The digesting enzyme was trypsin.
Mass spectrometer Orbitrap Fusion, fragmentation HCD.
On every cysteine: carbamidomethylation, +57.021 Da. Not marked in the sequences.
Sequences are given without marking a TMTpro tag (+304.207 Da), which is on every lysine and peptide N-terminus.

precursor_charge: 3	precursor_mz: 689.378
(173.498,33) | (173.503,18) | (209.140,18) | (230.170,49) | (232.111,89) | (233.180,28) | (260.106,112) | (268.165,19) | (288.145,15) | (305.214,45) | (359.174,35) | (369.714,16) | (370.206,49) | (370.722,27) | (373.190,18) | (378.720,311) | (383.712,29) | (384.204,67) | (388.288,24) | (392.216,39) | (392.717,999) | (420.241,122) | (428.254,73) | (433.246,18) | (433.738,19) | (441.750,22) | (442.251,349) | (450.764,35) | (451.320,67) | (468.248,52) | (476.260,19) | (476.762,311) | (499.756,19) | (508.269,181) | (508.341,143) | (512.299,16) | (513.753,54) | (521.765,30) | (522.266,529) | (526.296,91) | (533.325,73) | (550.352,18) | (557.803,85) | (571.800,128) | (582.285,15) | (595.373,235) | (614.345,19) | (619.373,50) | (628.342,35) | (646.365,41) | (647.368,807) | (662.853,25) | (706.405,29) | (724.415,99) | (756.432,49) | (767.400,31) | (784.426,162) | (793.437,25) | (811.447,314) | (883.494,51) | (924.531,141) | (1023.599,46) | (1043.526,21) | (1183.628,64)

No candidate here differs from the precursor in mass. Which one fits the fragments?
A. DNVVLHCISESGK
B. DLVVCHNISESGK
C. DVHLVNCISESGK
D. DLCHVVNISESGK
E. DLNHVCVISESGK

Pick E, DLNHVCVISESGK. Totals of matched b and y ions: 9 for A, 11 for B, 9 for C, 11 for D and 21 for E.

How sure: high, 99%
Ions assigned: 232.111: internal VC-CO | 260.106: internal VC | 305.214: cleaved tag | 359.174: internal VCV | 373.190: internal CVI | 383.712: b4-H2O^2 | 384.204: b4-NH3^2 | 392.717: b4^2 | 420.241: b1 | 433.246: b5-H2O^2 | 433.738: b5-NH3^2 | 442.251: b5^2 | 451.320: y1 | 508.341: y2 | 512.299: y7^2 | 513.753: b6-NH3^2 | 522.266: b6^2 | 533.325: b2 | 571.800: b7^2 | 595.373: y3 | 619.373: a3 | 628.342: b8^2 | 647.368: b3 | 662.853: b9-H2O^2 | 706.405: y4-H2O | 724.415: y4 | 756.432: a4 | 767.400: y11^2 | 784.426: b4 | 793.437: y5-H2O | 811.447: y5 | 883.494: b5 | 924.531: y6 | 1023.599: y7 | 1043.526: b6 | 1183.628: y8